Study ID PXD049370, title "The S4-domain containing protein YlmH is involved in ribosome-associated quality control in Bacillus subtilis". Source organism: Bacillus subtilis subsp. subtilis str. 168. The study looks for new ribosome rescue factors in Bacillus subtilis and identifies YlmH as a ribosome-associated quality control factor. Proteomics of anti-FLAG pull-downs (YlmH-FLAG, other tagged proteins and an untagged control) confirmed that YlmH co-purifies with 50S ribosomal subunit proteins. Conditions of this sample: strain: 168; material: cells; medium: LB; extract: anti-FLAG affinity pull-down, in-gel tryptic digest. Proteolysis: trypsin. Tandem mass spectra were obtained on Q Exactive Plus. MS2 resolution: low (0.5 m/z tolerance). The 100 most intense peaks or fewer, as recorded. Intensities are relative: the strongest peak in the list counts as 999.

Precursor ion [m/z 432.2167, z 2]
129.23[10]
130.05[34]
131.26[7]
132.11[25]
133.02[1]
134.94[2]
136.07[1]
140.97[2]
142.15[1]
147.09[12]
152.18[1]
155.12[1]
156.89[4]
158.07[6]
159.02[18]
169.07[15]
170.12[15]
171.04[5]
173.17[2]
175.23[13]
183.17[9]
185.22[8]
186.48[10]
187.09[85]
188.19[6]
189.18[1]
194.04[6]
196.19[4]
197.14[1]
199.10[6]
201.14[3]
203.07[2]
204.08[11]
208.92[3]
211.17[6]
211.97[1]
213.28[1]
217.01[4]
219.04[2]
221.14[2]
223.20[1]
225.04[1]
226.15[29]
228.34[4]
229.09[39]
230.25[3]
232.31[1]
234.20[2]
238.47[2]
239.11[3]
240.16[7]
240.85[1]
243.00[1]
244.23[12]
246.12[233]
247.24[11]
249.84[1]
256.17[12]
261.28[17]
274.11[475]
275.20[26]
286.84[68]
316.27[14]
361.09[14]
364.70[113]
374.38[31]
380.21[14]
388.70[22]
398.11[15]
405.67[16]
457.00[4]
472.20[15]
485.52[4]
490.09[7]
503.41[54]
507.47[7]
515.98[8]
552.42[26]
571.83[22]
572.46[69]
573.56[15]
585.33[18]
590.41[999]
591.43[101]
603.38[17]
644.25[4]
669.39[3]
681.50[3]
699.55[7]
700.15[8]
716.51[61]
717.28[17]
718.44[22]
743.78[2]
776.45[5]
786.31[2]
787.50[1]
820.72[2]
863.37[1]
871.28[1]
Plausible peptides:
1) SWSELNK - 0.99
Chemical formula: C38H58N10O13; Precursor mass error: +0.4 ppm; Matched intensity: 68%; Cleavages seen: 4 of 6; Protein: Protein DltD (dltD, P39578); Location: 239-245; Taxon: Bacillus subtilis
Peak assignments: a2 (246.12), b2 (274.11), y5-H2O++ (286.84), y3 (374.38), y6++ (388.70), y4 (503.41), y5-H2O (572.46), y5-H2O iso1 (573.56), y5 (590.41), y5 iso1 (591.43)